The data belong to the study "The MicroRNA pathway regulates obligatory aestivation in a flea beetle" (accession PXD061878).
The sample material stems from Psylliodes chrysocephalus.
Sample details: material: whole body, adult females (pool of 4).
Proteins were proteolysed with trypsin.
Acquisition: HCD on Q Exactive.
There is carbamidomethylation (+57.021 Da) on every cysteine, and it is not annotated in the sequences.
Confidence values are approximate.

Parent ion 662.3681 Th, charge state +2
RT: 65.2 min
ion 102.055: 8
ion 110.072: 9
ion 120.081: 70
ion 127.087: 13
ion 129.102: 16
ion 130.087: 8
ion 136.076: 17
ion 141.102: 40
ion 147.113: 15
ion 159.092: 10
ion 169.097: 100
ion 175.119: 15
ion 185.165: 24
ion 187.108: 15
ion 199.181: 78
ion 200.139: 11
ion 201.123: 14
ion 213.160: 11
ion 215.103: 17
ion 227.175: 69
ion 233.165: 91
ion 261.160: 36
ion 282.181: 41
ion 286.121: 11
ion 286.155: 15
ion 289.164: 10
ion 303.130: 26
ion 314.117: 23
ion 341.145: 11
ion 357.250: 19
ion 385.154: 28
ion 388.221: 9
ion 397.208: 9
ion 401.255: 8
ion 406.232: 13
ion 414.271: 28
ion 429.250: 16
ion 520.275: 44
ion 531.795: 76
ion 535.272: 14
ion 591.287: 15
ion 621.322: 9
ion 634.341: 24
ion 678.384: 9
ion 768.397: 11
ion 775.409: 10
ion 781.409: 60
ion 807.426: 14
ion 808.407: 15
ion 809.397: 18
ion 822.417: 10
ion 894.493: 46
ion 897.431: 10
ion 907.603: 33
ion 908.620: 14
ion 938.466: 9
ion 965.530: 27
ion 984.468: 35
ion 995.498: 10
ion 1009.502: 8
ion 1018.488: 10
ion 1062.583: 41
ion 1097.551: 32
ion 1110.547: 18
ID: ILLSEFTPFEK (fairly confident, 90%)
Error: +7.1 ppm | Explained intensity: 26% | Bond coverage: 7 of 10 | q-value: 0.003 | Source protein: Ig-like domain-containing protein (PSYICH_LOCUS13317, A0A9P0D3B4) | Taxon: Psylliodes chrysocephalus | Observed mass: 1322.722 Da | Residues the ladder does not order: P8-E10
Peak annotations:
mz,ion
102.055,E immonium
120.081,F immonium
129.102,y1-H2O
130.087,y1-NH3
147.113,y1
199.181,a2
227.175,b2
520.275,y4
621.322,y5
768.397,y6
897.431,y7
984.468,y8
1097.551,y9
Probable second peptide in the scan: LFPAIFVEATSK, 2+, precursor 661.87. Ions: b2 261.160, y4 406.232, b4 429.250, y5 535.272, y6 634.341, y7 781.409, y8 894.493, y9 965.530, y10 1062.583